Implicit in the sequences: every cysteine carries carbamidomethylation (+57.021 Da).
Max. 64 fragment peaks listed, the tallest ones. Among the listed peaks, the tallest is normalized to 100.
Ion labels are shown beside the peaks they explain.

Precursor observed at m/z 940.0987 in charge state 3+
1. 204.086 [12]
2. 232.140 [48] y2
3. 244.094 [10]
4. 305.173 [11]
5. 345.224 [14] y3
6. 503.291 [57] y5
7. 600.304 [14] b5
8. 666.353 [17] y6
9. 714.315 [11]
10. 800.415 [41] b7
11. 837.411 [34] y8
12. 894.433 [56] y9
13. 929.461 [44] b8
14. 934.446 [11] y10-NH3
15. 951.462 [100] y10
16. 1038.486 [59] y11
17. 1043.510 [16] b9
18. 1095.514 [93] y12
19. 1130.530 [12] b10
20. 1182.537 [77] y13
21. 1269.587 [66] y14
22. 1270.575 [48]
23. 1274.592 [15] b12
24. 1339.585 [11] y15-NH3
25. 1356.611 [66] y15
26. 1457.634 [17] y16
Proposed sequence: KQQSQSIENSGSSTSSSGSGGGNYGTLGR
Conf.: firm, 99%
Molecular formula: C110H180N38O49 | Mass error: -0.7 ppm | Cleavages seen: 19 of 28 | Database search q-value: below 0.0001 | Observed mass: 2817.274 Da | Stretches of unproven order: K1-Q5, S6-I7, G11-S12, G22-N23, G25-T26, G28-R29

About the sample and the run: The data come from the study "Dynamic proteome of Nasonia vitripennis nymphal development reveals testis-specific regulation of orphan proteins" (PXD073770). Source species: Nasonia vitripennis. For digestion, trypsin was used. The data come from Q Exactive HF.